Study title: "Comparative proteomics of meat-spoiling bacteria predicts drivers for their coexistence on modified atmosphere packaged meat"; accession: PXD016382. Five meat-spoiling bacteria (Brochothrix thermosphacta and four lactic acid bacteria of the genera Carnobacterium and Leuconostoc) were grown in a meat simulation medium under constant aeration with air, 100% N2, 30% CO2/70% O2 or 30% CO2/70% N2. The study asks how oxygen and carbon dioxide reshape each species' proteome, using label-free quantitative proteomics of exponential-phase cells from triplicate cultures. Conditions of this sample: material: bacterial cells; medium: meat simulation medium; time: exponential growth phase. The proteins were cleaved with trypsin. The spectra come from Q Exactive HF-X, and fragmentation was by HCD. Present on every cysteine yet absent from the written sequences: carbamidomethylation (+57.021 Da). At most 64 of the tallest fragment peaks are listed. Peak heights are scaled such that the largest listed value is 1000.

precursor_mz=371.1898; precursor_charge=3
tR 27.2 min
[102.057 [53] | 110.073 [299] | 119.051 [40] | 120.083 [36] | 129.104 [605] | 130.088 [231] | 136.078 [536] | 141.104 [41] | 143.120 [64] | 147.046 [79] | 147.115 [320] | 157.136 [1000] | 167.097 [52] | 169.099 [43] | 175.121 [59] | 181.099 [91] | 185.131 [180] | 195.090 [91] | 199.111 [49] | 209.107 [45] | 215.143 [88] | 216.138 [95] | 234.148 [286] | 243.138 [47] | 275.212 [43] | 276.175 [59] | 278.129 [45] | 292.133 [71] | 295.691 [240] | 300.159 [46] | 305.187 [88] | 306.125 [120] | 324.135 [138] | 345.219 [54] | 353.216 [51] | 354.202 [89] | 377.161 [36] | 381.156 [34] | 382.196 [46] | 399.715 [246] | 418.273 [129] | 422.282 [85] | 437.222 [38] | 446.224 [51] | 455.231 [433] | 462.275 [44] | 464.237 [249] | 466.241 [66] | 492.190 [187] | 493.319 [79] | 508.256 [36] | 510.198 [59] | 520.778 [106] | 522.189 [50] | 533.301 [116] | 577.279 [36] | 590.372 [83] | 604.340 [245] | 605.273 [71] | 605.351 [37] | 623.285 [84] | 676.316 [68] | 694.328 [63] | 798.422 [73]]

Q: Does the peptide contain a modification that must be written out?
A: No reportable modification.

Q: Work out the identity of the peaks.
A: y1 +K = 147.115, y2 +K = 275.212, y3 +F = 422.282, y4 +A = 493.319, y5 +P = 590.372, y5++ = 295.691, b2 +YQ = 292.133, b4 +DD = 522.189, y1-H2O = 129.104, y1-NH3 = 130.088, y8-NH3++ = 466.241, immonium F = 120.083, immonium Y = 136.078

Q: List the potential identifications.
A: YQDDPAFKK - confident, 99%
Looks chimeric with: ALEGHADLASK, 3+, precursor 371.20. Ions: b2 = 185.131, y2 = 234.148, y3 = 305.187, y4 = 418.273, b5 = 508.256, y5 = 533.301, y6 = 604.340, b7 = 694.328, y8 = 798.422